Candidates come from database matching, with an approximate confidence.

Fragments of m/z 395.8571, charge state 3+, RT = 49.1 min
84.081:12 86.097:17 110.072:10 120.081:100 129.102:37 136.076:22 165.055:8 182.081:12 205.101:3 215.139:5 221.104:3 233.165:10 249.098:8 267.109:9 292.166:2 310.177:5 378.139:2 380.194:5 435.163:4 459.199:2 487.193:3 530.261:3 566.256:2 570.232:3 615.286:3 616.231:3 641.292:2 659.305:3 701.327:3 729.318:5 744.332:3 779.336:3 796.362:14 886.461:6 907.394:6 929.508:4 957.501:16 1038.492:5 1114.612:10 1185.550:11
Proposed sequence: FLEHEGYKY
P(correct): 99%
Modifications: none
Theoretical neutral mass: 1184.5502 Da
Error: -0.6 ppm
Matched intensity: 65%
Bond coverage: 6 of 8
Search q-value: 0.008
Protein: Chromodomain-helicase-DNA-binding protein 4 (CHD4, Q14839)
Species: Homo sapiens
Observed mass: 1184.549 Da
Residues whose order the peaks leave open: L2-E3, G6-Y7
Assigned peaks: imm K-NH3 = 84.081; imm L/I = 86.097; imm H = 110.072; imm F = 120.081; imm Y = 136.076; y1 = 182.081; a2 = 233.165; int EH-H2O = 249.098; int EH = 267.109; y2-H2O = 292.166; y2 = 310.177; int LEH = 380.194; int HEGY = 487.193; y4 = 530.261; y5-H2O = 641.292; y5 = 659.305; y6-NH3 = 779.336; y6 = 796.362; y7-H2O = 907.394; y8 = 1038.492

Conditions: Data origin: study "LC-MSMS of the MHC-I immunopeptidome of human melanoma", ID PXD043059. Sample source (organism): Homo sapiens. Experimental condition: extract: MHC class I immunoprecipitated peptides. Undigested sample; no protease applied. These spectra were measured on orbitrap.